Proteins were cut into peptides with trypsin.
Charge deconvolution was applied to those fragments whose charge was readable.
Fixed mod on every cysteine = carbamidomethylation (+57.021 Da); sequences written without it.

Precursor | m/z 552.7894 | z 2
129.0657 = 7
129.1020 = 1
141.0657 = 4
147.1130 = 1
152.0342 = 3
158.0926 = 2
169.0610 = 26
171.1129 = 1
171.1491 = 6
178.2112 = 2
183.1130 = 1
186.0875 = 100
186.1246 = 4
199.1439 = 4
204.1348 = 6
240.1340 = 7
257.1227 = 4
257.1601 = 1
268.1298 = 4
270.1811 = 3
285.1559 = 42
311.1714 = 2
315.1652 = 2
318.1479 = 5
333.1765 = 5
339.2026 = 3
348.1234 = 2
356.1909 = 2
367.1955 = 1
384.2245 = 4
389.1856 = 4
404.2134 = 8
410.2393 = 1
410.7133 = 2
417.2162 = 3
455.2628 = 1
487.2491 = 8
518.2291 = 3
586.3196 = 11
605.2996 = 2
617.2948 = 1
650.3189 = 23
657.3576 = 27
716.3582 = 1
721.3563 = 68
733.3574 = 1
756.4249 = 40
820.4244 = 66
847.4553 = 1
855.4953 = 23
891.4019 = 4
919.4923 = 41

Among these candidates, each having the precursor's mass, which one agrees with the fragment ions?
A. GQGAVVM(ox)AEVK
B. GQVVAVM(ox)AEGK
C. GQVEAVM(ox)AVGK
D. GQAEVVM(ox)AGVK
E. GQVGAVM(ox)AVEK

GQVVAVM(ox)AEGK, candidate B. b and y ions that find a matching peak: 3 for A, 13 for B, 7 for C, 4 for D and 6 for E.

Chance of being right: 99%
Annotated peaks: y1-H2O+ = 129.1020 | y1+ = 147.1130 | a2+ = 158.0926 | b2-NH3+ = 169.0610 | int VA = 171.1129 | int VV-CO = 171.1491 | b2+ = 186.0875 | y2-H2O+ = 186.1246 | int VV = 199.1439 | y2+ = 204.1348 | a3+ = 257.1601 | b3-NH3+ = 268.1298 | int VVA = 270.1811 | b3+ = 285.1559 | y3-H2O+ = 315.1652 | int AVM(ox) = 318.1479 | y3+ = 333.1765 | int M(ox)AE = 348.1234 | b4-NH3+ = 367.1955 | b4+ = 384.2245 | int AVM(ox)A = 389.1856 | y4+ = 404.2134 | y8++ = 410.7133 | int VAVM(ox) = 417.2162 | b5+ = 455.2628 | y5-CH4SO+ = 487.2491 | y6-CH4SO+ = 586.3196 | y6+ = 650.3189 | y7-CH4SO+ = 657.3576 | y7+ = 721.3563 | y8-CH4SO+ = 756.4249 | y8+ = 820.4244 | y9-CH4SO+ = 855.4953 | y9+ = 919.4923